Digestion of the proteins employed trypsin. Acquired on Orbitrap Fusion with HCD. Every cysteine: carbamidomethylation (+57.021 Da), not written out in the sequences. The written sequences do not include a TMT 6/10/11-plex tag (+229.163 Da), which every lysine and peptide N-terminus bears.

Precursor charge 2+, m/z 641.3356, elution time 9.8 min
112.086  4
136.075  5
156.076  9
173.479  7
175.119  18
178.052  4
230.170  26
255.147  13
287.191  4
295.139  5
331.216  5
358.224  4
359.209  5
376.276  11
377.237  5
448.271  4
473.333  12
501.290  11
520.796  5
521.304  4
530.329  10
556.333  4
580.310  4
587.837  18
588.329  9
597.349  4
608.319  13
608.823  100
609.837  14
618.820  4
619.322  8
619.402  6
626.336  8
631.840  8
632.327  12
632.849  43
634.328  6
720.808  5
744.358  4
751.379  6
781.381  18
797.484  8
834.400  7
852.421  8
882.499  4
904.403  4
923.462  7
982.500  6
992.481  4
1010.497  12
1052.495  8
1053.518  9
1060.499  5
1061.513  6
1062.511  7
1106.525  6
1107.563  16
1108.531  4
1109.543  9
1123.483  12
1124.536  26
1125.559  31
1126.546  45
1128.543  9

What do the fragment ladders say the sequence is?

Converting the precursor at m/z 641.3356 (2+) to neutral mass gives 1280.657 Da.

y ladder, read from the C-terminal end, beginning with water plus a proton (19.018):
y1 175.119: +156.101 = R
y3 359.209: +184.090 = possibly P + S (order not shown)
y ion 781.381: +422.172 = a gap (residues unknown)
Gap from the last y ion to MH+: 500.28 = possibly D + R, after taking off the terminal +229.16 (order not shown)

b-ion series, N-terminus onward, starting at 1.007 (a proton):
b1 287.191: +286.184 = G with the terminal +229.16
b3 501.290: +214.099 = possibly D + V (order not shown)
b4 588.329: +87.039 = S
b5 751.379: +163.050 = Y
b6 852.421: +101.042 = T
b7 923.462: +71.041 = A
b8 1010.497: +87.035 = S
b9 1107.563: +97.066 = P
From: last b ion; to: whole peptide (MH+ - H2O); difference: 156.09 = R

These singly charged ions give only part of the sequence: G[214.099]SYTASPR.

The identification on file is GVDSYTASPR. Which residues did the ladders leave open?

The gap of 214.099 is VD, calculated 214.095.
Peptide mass: 1280.656 Da (calculated).

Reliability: 99%
Annotation:
175.119: y1
359.209: y3
781.381: y7
287.191: b1
501.290: b3
588.329: b4
751.379: b5
852.421: b6
923.462: b7
1010.497: b8
1107.563: b9
255.147: y2-NH3
992.481: b8-H2O
982.500: a8
632.327: precursor-H2O++
112.086: immonium R-NH3
136.075: immonium Y
230.170: intact tag